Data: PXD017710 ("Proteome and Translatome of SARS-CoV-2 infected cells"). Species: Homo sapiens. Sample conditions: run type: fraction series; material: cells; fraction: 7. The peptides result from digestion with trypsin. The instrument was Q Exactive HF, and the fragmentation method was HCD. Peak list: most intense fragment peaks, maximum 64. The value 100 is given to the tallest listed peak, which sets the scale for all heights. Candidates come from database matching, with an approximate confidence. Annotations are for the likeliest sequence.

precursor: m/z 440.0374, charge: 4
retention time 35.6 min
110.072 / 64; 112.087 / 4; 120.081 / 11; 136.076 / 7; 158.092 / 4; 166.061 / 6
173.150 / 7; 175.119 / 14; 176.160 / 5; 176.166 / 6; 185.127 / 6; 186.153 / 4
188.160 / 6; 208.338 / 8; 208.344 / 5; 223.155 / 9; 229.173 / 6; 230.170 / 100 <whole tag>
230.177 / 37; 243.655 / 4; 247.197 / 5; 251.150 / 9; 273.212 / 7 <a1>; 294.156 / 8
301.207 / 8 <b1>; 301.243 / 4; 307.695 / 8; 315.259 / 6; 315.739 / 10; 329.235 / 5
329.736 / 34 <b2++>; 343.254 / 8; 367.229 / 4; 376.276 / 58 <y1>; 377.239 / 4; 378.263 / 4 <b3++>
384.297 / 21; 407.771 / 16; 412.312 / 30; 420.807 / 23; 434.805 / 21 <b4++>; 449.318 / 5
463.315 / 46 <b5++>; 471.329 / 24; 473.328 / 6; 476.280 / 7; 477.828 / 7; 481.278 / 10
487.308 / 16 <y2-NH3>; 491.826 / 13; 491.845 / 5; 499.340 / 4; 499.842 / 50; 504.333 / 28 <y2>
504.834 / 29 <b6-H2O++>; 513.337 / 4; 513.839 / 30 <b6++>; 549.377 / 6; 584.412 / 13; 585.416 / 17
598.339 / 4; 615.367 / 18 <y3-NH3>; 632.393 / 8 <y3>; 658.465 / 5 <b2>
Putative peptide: (tmt)-AK(tmt)PLGTVQQK(tmt) - 0.99
Monoisotopic mass: 1756.1179 Da | Precursor mass error: +1.5 ppm | Explained intensity: 43% | Backbone bonds with an ion: 9 of 9 | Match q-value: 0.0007 | Stretches of unproven order: none